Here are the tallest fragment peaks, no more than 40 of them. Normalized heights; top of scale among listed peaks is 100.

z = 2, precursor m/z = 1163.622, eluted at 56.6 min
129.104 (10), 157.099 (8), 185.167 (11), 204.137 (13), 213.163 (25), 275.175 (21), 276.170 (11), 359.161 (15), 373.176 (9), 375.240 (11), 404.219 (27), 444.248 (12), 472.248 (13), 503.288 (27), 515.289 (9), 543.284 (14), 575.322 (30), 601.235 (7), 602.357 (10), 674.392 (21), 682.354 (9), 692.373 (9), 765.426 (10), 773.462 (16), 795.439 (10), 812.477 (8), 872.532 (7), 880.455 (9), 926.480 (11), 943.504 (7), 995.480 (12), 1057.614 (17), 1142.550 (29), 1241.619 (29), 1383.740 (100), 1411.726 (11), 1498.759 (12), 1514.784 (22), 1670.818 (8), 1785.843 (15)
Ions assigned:
m/z 276.170: y2
m/z 375.240: y3
m/z 575.322: y5
m/z 674.392: y6
m/z 773.462: y7
m/z 872.532: y8
m/z 1057.614: y10
m/z 1383.740: y13
m/z 692.373: y13^2
m/z 1514.784: y14
m/z 213.163: b2
m/z 943.504: b9
m/z 682.354: b7-NH3
m/z 795.439: b8-NH3
m/z 926.480: b9-NH3
m/z 185.167: a2
m/z 373.176: int. SN[Deamidated]GL
What it could be: {"VLINSN[Deamidated]GLMPNDGQVVVAEVTR": "50%", "VLIN[Deamidated]SNGLMPNDGQVVVAEVTR": "30%", "none of these": "20%"}
The site of the modification is ambiguous.

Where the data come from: Sample conditions: material: bacterial cells; medium: meat simulation medium; time: exponential growth phase. Proteolysis was carried out with trypsin. Which instrument and fragmentation? Q Exactive HF-X and HCD.